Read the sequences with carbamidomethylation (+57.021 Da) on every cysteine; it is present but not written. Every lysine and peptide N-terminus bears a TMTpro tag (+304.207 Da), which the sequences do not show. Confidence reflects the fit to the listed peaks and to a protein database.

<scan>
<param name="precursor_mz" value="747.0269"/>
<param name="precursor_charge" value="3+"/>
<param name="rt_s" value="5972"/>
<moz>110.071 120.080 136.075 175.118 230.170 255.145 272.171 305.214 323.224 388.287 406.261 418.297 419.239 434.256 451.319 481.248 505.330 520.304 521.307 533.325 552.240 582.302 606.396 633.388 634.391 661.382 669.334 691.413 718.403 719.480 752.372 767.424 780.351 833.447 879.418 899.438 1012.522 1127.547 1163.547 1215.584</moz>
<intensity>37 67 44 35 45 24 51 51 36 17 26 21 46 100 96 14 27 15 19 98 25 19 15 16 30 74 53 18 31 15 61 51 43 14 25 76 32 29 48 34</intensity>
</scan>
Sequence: EVQGNESDLFM(+15.99)SYFPR
Probability: 0.99
Close rivals: none
Share of listed intensity explained: 64%
Bond coverage: 10 of 15
Protein: Macrophage-capping protein (Capg, P24452)
Protein positions: 97-112
Precursor neutral mass: 2238.059 Da
Order not shown by the fragments: N5-D8, L9-M11
Peak assignments: b1 434.26; b2 533.33; y7-CH4SO 899.44; b3 661.38; imm F 120.08; y6-CH4SO 752.37; y5 669.33; y2 272.17; cleaved tag 305.21; b8 1163.55; y3 419.24; imm Y 136.08; y1 175.12; y8-CH4SO 1012.52; b4 718.40; y9-CH4SO 1127.55; a2 505.33; a1 406.26; y2-NH3 255.15; y4 582.30; a3 633.39

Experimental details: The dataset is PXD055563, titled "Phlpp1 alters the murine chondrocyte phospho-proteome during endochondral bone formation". Organism of origin: Mus musculus. Proteins were cut into peptides with trypsin. Note that the instrument was Orbitrap Fusion Lumos.